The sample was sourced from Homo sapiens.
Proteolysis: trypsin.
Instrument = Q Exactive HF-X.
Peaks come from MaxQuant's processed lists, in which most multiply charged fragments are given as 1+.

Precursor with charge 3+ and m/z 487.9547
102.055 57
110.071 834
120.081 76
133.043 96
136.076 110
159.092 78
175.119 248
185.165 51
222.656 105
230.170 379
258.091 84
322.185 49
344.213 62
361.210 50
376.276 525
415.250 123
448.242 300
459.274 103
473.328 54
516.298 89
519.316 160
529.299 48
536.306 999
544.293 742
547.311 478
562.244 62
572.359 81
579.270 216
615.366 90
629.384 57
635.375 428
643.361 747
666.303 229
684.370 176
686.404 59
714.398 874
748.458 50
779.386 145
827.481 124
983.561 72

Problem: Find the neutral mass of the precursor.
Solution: 1460.842 Da, obtained as 3 × (m/z − 1.00728).

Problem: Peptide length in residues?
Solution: Residues: 9.

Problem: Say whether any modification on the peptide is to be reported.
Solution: Yes. To report: a TMT 6/10/11-plex tag on the N-terminus, carbamidomethylation on C8 and a TMT 6/10/11-plex tag on K9.

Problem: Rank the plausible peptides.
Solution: (+229.16)-NAEVAIVC(+57.02)K(+229.16) [99%]

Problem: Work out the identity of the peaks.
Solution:
102.055: immonium E
133.043: immonium C(cam)
230.170: intact tag
344.213: b1
376.276: y1
415.250: b2
516.298: a3
536.306: y2
544.293: b3
615.366: a4
635.375: y3
643.361: b4
686.404: a5
714.398: b5
748.458: y4
827.481: b6